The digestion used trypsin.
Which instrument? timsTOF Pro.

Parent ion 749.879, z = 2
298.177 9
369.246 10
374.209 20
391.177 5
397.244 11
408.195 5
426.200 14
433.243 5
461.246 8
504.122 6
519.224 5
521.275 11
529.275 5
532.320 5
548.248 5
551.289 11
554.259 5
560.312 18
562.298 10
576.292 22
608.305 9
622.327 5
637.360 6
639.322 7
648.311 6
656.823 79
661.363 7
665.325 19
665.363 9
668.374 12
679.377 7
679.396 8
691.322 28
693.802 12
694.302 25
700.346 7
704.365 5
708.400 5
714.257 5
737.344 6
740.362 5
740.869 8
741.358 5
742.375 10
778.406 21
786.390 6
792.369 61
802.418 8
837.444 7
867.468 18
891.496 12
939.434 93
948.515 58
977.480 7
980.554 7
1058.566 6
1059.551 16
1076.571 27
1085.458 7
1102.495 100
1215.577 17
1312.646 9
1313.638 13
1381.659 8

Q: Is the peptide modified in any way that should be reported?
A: Yes, record propionamide on C9.

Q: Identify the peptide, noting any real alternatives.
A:
#1 VSPLYFTDC[Propionamide]NLR, probability 0.99

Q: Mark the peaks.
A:
576.292 y4
691.322 y5
792.369 y6
939.434 y7
1102.495 y8
1215.577 y9
608.305 y9²⁺
1312.646 y10
656.823 y10²⁺
700.346 y11²⁺
397.244 b4
560.312 b5
1085.458 y8-NH3
648.311 y10-NH3²⁺
1381.659 y11-H2O
740.869 precursor-H2O²⁺
741.358 precursor-NH3²⁺
298.177 int(SPL)
374.209 int(PLY)
521.275 int(PLYF)
622.327 int(PLYFT)
1313.638 y10 M+1

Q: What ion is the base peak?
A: The peak at m/z 1102.495 is the ion y8, which here means the last 8 residues (YFTDCNLR), charge 1+.